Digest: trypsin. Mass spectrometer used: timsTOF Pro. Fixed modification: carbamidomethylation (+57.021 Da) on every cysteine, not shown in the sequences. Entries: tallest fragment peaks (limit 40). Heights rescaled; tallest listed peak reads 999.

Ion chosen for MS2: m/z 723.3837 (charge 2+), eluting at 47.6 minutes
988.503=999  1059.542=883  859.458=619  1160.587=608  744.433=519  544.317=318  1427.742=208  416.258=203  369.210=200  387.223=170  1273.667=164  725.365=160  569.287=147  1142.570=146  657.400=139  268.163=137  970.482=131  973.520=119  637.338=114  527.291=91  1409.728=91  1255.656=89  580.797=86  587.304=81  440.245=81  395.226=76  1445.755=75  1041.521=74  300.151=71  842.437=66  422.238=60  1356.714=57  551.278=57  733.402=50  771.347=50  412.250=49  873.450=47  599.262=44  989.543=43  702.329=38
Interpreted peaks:
- b3-H2O, 268.163
- b4-H2O, 369.210
- b4, 387.223
- y3, 416.258
- b5-H2O, 440.245
- y4-NH3, 527.291
- y4, 544.317
- b6-H2O, 569.287
- y10²⁺, 580.797
- b6, 587.304
- y11²⁺, 637.338
- y5, 657.400
- b7, 702.329
- y6, 744.433
- b8-H2O, 771.347
- y7-NH3, 842.437
- y7, 859.458
- y8-H2O, 970.482
- y8, 988.503
- y9-H2O, 1041.521
- y9, 1059.542
- y10-H2O, 1142.570
- y10, 1160.587
- y11-H2O, 1255.656
- y11, 1273.667
- y12-H2O, 1356.714
- parent, 1445.755
Putative peptide: ATLTAEDSLQQIR
Assignment confidence: 0.99
Could also be: none in contention
Mods: none | Chemical formula: C60H104N18O23 | Monoisotopic mass: 1444.7522 Da | Matched intensity: 85% | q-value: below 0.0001 | From protein: Apolipoprotein A-IV (LOC116047179, A0A8C9X325) | Location: 40-52